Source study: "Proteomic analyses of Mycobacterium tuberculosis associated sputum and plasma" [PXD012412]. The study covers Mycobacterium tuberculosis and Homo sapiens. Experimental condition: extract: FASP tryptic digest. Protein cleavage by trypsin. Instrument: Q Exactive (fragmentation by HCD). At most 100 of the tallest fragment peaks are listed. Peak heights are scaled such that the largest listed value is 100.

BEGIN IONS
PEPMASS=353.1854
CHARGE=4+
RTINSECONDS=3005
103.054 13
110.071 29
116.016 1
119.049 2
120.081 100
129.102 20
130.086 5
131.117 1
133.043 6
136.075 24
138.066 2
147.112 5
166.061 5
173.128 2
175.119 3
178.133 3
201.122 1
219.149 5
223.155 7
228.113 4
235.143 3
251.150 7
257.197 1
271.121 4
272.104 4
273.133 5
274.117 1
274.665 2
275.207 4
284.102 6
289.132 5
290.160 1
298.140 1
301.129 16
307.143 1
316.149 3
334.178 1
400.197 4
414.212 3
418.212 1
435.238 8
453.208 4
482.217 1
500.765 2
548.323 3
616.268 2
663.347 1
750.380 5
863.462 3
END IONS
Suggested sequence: FVYHLSDLC(cam)KK
Conf.: 99%
Mass error: -3.4 ppm; Intensity explained: 83%; Source protein: Immunoglobulin J chain (JCHAIN, P01591); Residues: 83-93; Organism: Homo sapiens; Measured neutral mass: 1408.712 Da
Fragment matches: 120.081: imm. F | 110.071: imm. H | 136.075: imm. Y | 129.102: y1-H2O | 301.129: int(YH) | 435.238: y3 | 223.155: int(HL-CO) | 251.150: int(HL) | 133.043: imm. C(cam) | 219.149: a2 | 289.132: int(C(cam)K) | 147.112: y1 | 130.086: y1-NH3 | 273.133: int(YH-CO) | 750.380: y6 | 453.208: int(HLSD) | 275.207: y2 | 400.197: int(VYH) | 863.462: y7 | 414.212: int(YHL) | 548.323: y4 | 316.149: int(LSD) | 274.665: y4 2+ | 500.765: y8 2+ | 173.128: int(LS-CO) | 663.347: y5 | 201.122: int(LS) | 334.178: y8 3+ | 257.197: y2-H2O | 298.140: int(LSD-H2O) | 418.212: y3-NH3